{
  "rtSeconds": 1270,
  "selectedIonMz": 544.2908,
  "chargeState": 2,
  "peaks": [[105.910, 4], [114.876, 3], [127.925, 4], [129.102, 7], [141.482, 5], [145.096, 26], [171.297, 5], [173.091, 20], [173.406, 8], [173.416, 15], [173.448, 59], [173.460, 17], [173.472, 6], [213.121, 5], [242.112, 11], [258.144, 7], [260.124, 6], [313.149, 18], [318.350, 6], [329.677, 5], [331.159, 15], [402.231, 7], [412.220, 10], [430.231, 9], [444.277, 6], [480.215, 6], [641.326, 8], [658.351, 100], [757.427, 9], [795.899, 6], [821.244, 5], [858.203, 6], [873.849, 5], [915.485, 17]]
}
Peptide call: TASAVPNK[Carboxymethyl]NK (weak)
Fragment assignments: 129.10 is y1-H2O, 145.10 is a2, 173.09 is b2, 242.11 is b3-H2O, 258.14 is internal SAV, 260.12 is b3, 313.15 is b4-H2O, 329.68 is y5++, 331.16 is b4, 412.22 is b5-H2O, 430.23 is b5, 641.33 is b7, 658.35 is y5, 757.43 is y6, 915.49 is y8

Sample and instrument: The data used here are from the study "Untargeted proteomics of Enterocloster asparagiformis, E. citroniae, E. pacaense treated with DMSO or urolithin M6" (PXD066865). Sample conditions: material: cell lysate; treatment: vehicle (DMSO); time: 4 h. The proteins had been digested by trypsin. The experiment used Orbitrap Fusion as its mass spectrometer.